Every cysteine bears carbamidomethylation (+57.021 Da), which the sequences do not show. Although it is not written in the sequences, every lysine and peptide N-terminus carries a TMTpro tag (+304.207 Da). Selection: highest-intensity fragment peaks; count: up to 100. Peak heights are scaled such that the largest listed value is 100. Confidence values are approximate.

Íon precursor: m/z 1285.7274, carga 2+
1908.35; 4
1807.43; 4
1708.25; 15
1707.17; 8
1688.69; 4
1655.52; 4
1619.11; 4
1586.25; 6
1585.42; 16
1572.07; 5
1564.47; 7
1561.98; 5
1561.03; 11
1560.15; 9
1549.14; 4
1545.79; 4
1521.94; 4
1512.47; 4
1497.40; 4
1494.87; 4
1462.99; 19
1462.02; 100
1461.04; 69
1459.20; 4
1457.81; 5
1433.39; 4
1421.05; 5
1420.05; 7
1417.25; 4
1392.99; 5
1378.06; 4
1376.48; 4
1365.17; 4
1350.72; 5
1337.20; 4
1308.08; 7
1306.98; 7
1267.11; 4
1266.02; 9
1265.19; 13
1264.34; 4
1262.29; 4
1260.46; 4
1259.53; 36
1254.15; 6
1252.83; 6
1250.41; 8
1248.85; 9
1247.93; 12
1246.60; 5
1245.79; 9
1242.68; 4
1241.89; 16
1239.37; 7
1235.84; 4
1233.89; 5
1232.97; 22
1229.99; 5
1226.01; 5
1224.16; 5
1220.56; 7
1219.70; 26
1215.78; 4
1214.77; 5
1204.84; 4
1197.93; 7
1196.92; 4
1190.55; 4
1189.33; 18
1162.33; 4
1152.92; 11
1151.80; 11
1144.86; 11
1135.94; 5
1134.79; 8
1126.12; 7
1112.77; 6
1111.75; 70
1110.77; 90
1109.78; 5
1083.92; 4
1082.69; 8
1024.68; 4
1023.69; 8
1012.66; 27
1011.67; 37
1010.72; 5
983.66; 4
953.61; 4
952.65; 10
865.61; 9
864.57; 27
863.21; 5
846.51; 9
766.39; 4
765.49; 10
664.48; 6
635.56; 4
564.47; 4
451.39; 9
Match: ETETVFVPVIQAGMEALK (near certain)
Modifications: only the fixed ones | Elemental formula: C104[13C]14H194N22[15N]4O34S | Monoisotopic mass: 2569.4323 Da | Share of listed intensity explained: 47% | Organism: Homo sapiens | Order taken from the database: E1-E3, P8-V9, G13-E15
Peak assignments:
  451.39 y1
  564.47 y2
  635.56 y3
  664.48 b3
  765.49 b4
  766.39 b4 iso1
  846.51 b5-H2O
  864.57 b5
  865.61 b5 iso1
  952.65 y6
  953.61 y6 iso1
  983.66 a6
  1011.67 b6
  1012.66 b6 iso1
  1023.69 y7
  1024.68 y7 iso1
  1082.69 a7
  1110.77 b7
  1111.75 b7 iso1
  1134.79 y8-NH3
  1135.94 y8-NH3 iso1
  1151.80 y8
  1247.93 y9-NH3
  1248.85 y9-NH3 iso1
  1306.98 b9
  1420.05 b10
  1421.05 b10 iso1
  1461.04 y11
  1560.15 y12
  1561.03 y12 iso1
  1619.11 b12
  1707.17 y13

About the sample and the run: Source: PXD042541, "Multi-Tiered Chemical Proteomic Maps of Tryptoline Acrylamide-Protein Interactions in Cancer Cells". Material from Homo sapiens was analysed. Experimental condition: strain: Ramos; material: cells. Enzyme used for proteolysis: trypsin. Fragmentation was carried out by CID. Expect fragment mass errors of up to 0.5 m/z.